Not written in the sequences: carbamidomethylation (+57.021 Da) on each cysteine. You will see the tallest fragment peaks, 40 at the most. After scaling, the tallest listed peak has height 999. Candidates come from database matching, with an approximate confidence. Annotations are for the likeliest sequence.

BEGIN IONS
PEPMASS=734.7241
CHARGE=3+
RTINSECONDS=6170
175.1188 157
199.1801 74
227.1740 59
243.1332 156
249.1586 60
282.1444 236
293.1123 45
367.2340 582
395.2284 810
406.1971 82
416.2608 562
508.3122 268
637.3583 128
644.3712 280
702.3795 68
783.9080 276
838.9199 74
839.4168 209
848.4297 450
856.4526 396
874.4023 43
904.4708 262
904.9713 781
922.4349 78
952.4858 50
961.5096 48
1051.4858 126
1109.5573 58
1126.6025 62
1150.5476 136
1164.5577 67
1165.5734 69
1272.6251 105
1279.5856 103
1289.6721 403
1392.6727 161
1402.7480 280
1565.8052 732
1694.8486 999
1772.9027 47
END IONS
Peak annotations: y1 +R (175.12), y3 +QL (416.26), y5 +ID (644.37), y7 +PD (856.45), y9 +NR (1126.60), y11 +IY (1402.75), y12 +Y (1565.81), y13 +E (1694.85), y14 2+ +L (904.47), b3 +(pyro)-EVA (282.14), b4 +L (395.23), b5 +L (508.31), b6 +E (637.36), y10-NH3 (1272.63), y13-H2O 2+ (838.92), a4 (367.23), int. LL-CO (199.18), int. LL (227.17), int. LE (243.13), int. EY (293.11), int. LEY (406.20)
Assignment: (pyro)-EVALLEYIYNRPDIDQLR
Match confidence: 0.75
Other contenders: other - 0.25

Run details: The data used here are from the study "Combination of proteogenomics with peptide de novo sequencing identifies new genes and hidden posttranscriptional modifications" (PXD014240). Origin (species): Sordaria macrospora. The sample: strain: R19027 (wild type); genotype: wild type; genome: PRJNA391581; material: mycelium; time: 7 days; medium: BMM liquid medium; method: trypsin digestion, pH 8. Digestion enzyme: trypsin.